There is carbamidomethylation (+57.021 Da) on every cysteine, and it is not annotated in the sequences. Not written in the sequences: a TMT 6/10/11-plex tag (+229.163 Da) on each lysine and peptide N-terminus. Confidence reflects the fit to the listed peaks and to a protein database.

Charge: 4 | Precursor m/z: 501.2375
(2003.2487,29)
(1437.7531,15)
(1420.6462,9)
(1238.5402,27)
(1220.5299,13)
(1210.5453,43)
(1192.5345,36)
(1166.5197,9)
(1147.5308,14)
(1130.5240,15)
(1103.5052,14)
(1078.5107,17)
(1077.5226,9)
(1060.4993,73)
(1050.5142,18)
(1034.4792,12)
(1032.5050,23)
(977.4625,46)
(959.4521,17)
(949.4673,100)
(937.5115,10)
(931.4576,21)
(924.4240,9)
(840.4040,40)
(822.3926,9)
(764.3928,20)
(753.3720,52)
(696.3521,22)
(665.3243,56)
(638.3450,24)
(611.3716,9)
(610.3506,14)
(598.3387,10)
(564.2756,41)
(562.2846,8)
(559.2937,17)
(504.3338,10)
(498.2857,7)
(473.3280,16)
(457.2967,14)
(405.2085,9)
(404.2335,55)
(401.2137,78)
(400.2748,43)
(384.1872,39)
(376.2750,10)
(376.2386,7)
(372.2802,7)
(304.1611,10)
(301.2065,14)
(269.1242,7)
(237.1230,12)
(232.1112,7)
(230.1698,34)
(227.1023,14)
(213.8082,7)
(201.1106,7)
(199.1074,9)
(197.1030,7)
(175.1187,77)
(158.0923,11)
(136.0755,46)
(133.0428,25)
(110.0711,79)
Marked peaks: a7 949.4673, immonium H 110.0711, y3 401.2137, y1 175.1187, b8-18 1060.4993, y5 665.3243, b2 404.2335, b5 753.3720, b7 977.4625, immonium Y 136.0755, a9 1210.5453, y4 564.2756, b6 840.4040, y3-17 384.1872, tag ion 230.1698, b9 1238.5402, immonium C(cam) 133.0428, b4 638.3450, y6 764.3928, a8 1050.5142, b8 1078.5107, b7-18 959.4521, a4 610.3506, int(PE) 227.1023, b9-18 1220.5299, y1-17 158.0923, y2 304.1611, b11-18 1420.6462, b6-18 822.3926, int(PE-28) 199.1074, y7 924.4240, a2 376.2386, y3^2 201.1106
Leading candidate: SSPHDSHTCVTYPER
ID confidence: 0.99
Competing matches: none in contention
Modifications: only the fixed ones | Calculated monoisotopic mass: 2000.9213 Da | Precursor mass error: -0.2 ppm | Backbone bonds with an ion: 12 of 14 | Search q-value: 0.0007 | Precursor neutral mass: 2000.921 Da

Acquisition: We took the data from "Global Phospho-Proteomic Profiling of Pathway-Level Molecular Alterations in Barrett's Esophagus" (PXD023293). Sample origin: Homo sapiens. Sample details: material: esophageal biopsy; multiplexed: Barrett's esophagus, paired adjacent normal and non-Barrett's control biopsies. Proteolytic enzyme: trypsin. Instrument of acquisition: Q Exactive HF-X. Fragments with a clear isotope pattern were recalculated as singly charged ions.